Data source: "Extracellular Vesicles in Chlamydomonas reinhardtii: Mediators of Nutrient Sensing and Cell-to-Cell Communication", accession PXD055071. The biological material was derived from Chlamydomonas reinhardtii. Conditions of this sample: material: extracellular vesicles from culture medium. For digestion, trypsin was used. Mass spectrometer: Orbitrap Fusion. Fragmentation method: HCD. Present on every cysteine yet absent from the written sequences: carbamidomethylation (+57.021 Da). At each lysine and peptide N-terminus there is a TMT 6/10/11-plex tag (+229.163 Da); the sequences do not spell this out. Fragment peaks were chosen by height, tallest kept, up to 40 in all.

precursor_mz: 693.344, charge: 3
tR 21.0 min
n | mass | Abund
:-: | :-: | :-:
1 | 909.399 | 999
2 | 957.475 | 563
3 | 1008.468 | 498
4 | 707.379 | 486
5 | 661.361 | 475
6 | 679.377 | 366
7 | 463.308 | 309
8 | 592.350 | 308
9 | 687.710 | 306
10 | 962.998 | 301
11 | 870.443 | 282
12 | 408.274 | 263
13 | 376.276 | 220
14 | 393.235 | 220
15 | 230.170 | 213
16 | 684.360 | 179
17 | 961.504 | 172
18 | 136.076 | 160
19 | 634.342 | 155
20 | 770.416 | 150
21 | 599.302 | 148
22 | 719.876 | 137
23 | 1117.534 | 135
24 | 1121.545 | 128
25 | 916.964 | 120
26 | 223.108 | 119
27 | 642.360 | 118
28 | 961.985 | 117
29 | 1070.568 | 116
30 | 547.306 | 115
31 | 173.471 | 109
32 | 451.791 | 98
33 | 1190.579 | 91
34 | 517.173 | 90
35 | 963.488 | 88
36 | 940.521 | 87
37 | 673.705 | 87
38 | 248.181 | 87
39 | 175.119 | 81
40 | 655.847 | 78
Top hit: YPGSCDVISYDESK
Certainty: 99%
Mods: only the fixed ones
Elemental formula: C85[13C]8H142N18[15N]2O31S
Theoretical neutral mass: 2077.0080 Da
Matched intensity: 56%
Cleavages seen: 11 of 13
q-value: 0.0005
Measured neutral mass: 2077.010 Da
Order not shown by the fragments: P2-G3, C5-D6
Ion assignments:
b_6	909.399
y_6	957.475
b_7	1008.468
y_4	707.379
y_2	463.308
y_3	592.350
y_5	870.443
y_1	376.276
b_1	393.235
cleaved tag	230.170
imm Y	136.076
b_4	634.342
b_8	1121.545
y_7	1070.568
b_3	547.306
b_9-H2O	1190.579
int. PGSCD	517.173